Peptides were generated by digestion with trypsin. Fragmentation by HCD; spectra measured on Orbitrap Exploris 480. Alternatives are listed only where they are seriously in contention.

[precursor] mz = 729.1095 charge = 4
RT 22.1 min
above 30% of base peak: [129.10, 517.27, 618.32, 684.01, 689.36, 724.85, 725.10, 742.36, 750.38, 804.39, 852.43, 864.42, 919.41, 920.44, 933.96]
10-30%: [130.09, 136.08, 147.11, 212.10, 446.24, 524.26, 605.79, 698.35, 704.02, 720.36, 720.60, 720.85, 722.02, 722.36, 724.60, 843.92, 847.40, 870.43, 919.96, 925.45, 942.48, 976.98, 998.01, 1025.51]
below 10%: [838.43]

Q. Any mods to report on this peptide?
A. No modifications to list.

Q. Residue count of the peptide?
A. It has 26 residues.

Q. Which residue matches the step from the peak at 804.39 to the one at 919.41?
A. For a gap of 115.02, the match is aspartate (D), with residue mass 115.03.

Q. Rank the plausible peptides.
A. RLYTTDNPNVLRMEYKDDATAGNGAK
Est. probability: 0.99

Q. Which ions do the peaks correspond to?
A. 147.11 = y1 | 446.24 = y5 | 517.27 = y6 | 618.32 = y7 | 689.36 = y8 | 804.39 = y9 | 919.41 = y10 | 524.26 = y11^2 | 605.79 = y12^2 | 870.43 = y16^2 | 919.96 = y17^2 | 976.98 = y18^2 | 1025.51 = y19^2 | 684.01 = y19^3 | 722.02 = y20^3 | 750.38 = b6 | 864.42 = b7 | 852.43 = b14^2 | 933.96 = b15^2 | 998.01 = b16^2 | 704.02 = b17^3 | 742.36 = b18^3 | 129.10 = y1-18 | 130.09 = y1-17 | 847.40 = b7-17 | 843.92 = b14-17^2 | 925.45 = b15-17^2 | 724.60 = parent-18^4 | 724.85 = parent-17^4 | 212.10 = int. NP | 136.08 = Imm-Y | 725.10 = parent-17^4 13C